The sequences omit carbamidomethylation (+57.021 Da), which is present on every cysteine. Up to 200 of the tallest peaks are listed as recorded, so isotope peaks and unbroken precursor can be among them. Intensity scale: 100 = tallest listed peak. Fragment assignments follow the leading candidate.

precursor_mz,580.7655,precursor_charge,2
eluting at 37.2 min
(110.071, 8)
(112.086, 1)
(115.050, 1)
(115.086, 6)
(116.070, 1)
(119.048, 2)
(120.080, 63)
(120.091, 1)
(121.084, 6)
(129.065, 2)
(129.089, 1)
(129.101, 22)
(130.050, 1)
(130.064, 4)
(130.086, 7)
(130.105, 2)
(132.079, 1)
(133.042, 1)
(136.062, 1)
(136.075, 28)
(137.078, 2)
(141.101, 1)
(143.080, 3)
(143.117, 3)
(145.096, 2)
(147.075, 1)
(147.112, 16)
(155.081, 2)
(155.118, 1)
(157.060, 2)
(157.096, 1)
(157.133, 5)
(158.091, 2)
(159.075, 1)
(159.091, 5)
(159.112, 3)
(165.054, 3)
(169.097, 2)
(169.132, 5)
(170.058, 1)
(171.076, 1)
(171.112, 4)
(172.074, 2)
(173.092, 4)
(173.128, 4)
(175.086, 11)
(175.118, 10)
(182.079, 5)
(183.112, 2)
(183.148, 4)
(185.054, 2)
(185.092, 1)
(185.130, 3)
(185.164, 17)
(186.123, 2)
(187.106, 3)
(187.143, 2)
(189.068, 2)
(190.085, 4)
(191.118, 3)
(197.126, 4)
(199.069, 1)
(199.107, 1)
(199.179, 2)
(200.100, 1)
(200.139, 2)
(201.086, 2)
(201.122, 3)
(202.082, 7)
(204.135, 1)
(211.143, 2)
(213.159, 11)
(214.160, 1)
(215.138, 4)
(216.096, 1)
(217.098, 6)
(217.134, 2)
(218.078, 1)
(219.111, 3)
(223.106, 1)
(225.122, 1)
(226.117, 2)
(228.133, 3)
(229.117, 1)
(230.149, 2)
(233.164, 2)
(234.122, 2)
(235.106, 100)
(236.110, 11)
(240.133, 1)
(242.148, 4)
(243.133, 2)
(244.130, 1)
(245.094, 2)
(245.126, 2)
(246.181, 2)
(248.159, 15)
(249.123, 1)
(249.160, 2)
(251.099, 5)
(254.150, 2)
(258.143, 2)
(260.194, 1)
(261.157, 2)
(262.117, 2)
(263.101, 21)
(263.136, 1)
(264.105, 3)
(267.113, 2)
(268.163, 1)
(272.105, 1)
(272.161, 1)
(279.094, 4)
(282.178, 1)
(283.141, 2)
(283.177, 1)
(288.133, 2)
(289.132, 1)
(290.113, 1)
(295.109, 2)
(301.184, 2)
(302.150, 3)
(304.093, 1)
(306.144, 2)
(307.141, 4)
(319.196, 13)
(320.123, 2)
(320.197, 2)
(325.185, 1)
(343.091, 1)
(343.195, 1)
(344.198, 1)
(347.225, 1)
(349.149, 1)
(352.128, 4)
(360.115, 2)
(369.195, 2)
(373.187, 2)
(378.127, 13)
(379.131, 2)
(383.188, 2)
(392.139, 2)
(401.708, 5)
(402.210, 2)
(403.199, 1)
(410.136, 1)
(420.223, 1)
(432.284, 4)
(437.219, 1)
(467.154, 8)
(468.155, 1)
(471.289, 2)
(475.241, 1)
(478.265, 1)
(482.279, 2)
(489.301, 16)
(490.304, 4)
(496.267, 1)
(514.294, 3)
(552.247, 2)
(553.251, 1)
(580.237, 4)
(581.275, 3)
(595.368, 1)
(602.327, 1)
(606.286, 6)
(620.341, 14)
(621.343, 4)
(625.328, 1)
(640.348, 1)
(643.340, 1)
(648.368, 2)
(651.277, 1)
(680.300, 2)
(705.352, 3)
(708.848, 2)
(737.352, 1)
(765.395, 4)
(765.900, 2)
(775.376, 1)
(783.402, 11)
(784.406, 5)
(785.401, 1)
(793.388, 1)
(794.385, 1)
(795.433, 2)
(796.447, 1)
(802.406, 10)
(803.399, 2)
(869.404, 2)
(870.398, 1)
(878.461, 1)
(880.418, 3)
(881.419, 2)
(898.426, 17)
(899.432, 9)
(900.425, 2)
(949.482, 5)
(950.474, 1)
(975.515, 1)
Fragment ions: 120.080 immonium F | 121.084 immonium F iso1 | 129.101 y1-H2O | 130.086 y1-NH3 | 136.075 immonium Y | 137.078 immonium Y iso1 | 143.117 internal GL-CO | 145.096 internal AT-CO | 147.112 y1 | 155.081 internal AT-H2O | 171.112 internal GL | 173.092 internal AT | 189.068 internal MG | 230.149 y2-H2O | 235.106 a2 | 236.110 a2 iso1 | 242.148 internal GLA | 245.094 b2-H2O | 248.159 y2 | 249.160 y2 iso1 | 251.099 internal DY-CO | 263.101 b2 | 264.105 b2 iso1 | 267.113 internal YM-CO | 279.094 internal DY | 295.109 internal YM | 301.184 y3-H2O | 302.150 internal MGL | 319.196 y3 | 320.197 y3 iso1 | 343.195 internal GLAT | 352.128 internal YMG | 360.115 b3-H2O | 373.187 internal MGLA | 378.127 b3 | 379.131 b3 iso1 | 410.136 internal DYM | 467.154 internal DYMG | 468.155 internal DYMG iso1 | 471.289 y5-H2O | 489.301 y5 | 490.304 y5 iso1 | 602.327 y6-H2O | 620.341 y6 | 621.343 y6 iso1 | 765.395 y7-H2O | 783.402 y7 | 784.406 y7 iso1 | 880.418 y8-H2O | 881.419 y8-H2O iso1 | 898.426 y8 | 899.432 y8 iso1
Leading candidate: DFDYMGLATK (0.99)
Modified residues: none
Elemental formula: C52H77N11O17S
Calculated mass: 1159.5220 Da
Matched intensity: 57%
Order not shown by the fragments: D1-F2, G6-L7

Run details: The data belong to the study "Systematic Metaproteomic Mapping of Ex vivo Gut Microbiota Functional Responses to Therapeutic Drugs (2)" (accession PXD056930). The study tests how 312 therapeutic compounds affect the metaproteomes of six ex vivo cultured human gut microbiota, looking at functional redundancy and antimicrobial resistance proteins. This deposit holds two label-free runs from the drug-screen plates. Proteolysis was carried out with trypsin. Fragmentation by HCD; spectra measured on Orbitrap Exploris 480.